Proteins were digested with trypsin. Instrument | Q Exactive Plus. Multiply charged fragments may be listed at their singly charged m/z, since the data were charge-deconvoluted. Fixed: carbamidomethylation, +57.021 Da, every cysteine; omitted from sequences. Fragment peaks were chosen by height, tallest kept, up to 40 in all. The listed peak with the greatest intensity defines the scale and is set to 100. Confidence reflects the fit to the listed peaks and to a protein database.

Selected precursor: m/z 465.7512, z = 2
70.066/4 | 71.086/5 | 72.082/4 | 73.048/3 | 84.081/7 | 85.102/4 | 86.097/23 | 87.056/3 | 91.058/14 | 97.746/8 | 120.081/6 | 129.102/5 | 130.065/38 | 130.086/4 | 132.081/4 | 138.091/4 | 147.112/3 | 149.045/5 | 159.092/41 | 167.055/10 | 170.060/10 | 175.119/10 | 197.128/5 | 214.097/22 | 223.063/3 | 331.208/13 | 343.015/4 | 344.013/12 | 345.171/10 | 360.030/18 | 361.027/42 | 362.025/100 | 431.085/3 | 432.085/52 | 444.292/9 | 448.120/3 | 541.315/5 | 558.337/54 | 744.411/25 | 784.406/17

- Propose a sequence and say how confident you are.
  WWNIGVR
Estimated confidence: 0.99

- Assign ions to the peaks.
  72.08 immonium V
86.10 immonium L/I
87.06 immonium N
159.09 immonium W
175.12 y1
331.21 y3
345.17 a2
444.29 y4
558.34 y5
744.41 y6

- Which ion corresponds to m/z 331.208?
  Ion y3 is the peak at m/z 331.208: the last 3 residues (GVR), charge 1+.

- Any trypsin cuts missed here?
  No.

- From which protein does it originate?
  Xaa-Pro aminopeptidase (BKM63_02775, A0A1J7CQ05), residues 417 to 423 (shared; other genes: 1).

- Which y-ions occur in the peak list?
  y1, y3, y4, y5 and y6.